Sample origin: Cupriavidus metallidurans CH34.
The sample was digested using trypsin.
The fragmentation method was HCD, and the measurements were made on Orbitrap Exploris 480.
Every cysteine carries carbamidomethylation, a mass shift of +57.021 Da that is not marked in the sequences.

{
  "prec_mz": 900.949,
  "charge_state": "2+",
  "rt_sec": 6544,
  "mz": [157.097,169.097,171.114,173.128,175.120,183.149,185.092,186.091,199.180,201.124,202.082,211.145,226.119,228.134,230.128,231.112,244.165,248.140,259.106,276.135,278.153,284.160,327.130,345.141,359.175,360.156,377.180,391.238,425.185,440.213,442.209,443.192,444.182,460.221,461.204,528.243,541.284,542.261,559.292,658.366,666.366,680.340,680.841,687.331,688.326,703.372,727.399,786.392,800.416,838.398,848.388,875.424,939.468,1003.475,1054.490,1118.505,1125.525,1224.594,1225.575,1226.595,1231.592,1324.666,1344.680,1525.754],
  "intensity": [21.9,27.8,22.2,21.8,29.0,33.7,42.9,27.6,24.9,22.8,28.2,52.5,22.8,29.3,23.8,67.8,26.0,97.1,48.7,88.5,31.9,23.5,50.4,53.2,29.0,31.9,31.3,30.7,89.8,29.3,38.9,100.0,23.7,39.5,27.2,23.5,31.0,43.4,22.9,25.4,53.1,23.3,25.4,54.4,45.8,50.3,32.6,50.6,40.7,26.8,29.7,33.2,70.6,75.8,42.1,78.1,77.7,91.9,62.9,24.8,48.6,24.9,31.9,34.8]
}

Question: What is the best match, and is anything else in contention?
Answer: QFTTVVADTGDFQLMK - near certain

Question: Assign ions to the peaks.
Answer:
m/z 278.153: y_2 +MK
m/z 391.238: y_3 +L
m/z 666.366: y_5 +FQ
m/z 939.468: y_8 +TGD
m/z 1054.490: y_9 +D
m/z 1125.525: y_10 +A
m/z 1224.594: y_11 +V
m/z 1525.754: y_14 +TTV
m/z 276.135: b_2 +QF
m/z 377.180: b_3 +T
m/z 259.106: b_2-NH3
m/z 359.175: b_3-H2O
m/z 360.156: b_3-NH3
m/z 460.221: b_4-H2O
m/z 461.204: b_4-NH3
m/z 559.292: b_5-H2O
m/z 1003.475: b_10-NH3
m/z 1118.505: b_11-NH3
m/z 248.140: a_2
m/z 345.141: int(ADTG)

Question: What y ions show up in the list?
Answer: y2, y3, y5, y8, y9, y10, y11 and y14.

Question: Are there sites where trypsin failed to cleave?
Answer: Zero missed sites.